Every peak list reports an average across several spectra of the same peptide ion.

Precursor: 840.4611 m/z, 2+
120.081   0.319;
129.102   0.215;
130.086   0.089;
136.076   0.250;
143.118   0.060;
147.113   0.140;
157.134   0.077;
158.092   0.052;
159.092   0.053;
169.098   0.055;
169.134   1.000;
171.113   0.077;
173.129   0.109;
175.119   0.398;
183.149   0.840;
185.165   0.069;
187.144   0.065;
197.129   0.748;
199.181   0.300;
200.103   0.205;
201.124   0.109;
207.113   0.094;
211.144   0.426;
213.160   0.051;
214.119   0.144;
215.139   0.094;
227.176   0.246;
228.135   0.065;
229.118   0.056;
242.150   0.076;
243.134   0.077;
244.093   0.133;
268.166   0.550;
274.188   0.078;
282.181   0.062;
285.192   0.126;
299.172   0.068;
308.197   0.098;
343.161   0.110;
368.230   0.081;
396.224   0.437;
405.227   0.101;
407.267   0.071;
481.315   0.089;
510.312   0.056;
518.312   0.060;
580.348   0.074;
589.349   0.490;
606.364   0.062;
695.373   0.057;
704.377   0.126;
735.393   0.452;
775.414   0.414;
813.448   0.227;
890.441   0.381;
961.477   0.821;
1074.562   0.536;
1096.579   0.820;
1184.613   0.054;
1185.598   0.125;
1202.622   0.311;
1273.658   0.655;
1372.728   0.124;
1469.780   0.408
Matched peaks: 143.118 [internal VA-CO], 158.092 [y1-NH3+], 169.134 [internal PV-CO], 171.113 [internal VA], 175.119 [y1+], 183.149 [a2+], 197.129 [internal PV], 200.103 [internal AQ], 211.144 [b2+], 242.150 [internal QL], 268.166 [internal PVA], 274.188 [y2+], 299.172 [internal VAQ], 308.197 [b3+], 396.224 [internal PVAQ], 405.227 [y3+], 407.267 [b4+], 518.312 [y4+], 580.348 [internal PVAQLA], 589.349 [y5+], 606.364 [b6+], 704.377 [y6+], 735.393 [y14++], 775.414 [y7+], 890.441 [y8+], 961.477 [y9+], 1074.562 [y10+], 1184.613 [y11-H2O+], 1185.598 [y11-NH3+], 1202.622 [y11+], 1273.658 [y12+], 1372.728 [y13+], 1469.780 [y14+]
Rank 1: PIPVAQLADADALMVR
How sure: almost certain
Modified residues: none; Monoisotopic mass: 1678.9076 Da; Explained intensity: 70%; Bonds covered: 14 of 15; Protein: Erythronate-4-phosphate dehydrogenase (pdxB, P05459); Position in protein: 29-44; Organism: Escherichia coli

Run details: Organism(s): Escherichia coli. The fragments were produced by HCD.